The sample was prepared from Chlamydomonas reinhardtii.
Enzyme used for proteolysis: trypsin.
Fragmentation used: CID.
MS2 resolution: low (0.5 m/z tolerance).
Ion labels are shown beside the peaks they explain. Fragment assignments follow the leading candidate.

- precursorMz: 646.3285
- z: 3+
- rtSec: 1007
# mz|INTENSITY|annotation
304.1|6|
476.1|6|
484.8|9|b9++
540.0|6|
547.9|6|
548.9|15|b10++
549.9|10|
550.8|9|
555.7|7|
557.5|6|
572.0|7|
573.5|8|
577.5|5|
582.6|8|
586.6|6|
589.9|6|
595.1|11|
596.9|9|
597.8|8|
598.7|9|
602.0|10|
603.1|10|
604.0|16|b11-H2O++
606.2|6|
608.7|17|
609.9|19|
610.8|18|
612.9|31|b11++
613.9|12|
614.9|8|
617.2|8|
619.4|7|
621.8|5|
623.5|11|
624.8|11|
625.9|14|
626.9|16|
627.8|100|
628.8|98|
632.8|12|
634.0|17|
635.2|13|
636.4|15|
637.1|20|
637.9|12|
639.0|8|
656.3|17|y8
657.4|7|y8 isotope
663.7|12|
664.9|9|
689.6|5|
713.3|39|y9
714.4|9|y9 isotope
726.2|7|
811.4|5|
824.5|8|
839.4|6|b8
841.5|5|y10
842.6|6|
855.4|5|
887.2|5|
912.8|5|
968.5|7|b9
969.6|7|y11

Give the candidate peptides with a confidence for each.
LPNKEEGAEQQGPGAAAAAK (near certain, 99%)